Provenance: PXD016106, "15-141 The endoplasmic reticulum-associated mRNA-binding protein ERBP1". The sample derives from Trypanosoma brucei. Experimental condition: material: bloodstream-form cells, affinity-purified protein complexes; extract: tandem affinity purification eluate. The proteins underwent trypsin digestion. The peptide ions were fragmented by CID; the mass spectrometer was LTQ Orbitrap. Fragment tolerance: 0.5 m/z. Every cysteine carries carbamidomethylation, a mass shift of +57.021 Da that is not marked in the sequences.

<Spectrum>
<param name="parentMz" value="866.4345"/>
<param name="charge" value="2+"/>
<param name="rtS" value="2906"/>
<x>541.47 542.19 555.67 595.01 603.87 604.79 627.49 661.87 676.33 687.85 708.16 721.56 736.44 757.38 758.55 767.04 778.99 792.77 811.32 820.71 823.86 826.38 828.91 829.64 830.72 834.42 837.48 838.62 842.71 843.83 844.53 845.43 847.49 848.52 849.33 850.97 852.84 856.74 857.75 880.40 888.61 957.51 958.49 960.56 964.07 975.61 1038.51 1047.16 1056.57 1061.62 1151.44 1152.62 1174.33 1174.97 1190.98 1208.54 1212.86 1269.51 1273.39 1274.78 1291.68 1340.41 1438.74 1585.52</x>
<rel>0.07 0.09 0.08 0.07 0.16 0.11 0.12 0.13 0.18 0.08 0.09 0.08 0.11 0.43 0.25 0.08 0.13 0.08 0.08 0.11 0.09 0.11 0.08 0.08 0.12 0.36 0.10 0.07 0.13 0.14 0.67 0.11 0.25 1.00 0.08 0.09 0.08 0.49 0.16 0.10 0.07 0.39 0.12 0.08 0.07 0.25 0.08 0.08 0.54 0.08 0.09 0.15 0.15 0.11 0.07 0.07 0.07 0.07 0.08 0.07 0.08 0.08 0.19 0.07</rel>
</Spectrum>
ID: DLYGNIVLSGGTTM[Oxidation]FK, confident
Theoretical neutral mass: 1730.8549 Da | Mass error: -0.3 ppm | Matched intensity: 38% | Backbone bonds with an ion: 7 of 15 | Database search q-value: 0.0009
Labelled peaks:
542.19,y4
676.33,b6
757.38,y7
758.55,y7 M+1
826.38,y8-H2O
844.53,y8
845.43,y8 M+1
888.61,b8
957.51,y9
975.61,b9
1038.51,y10-H2O
1056.57,y10
1061.62,a11
1152.62,y11-NH3
1274.78,b13-NH3
1291.68,b13
1438.74,b14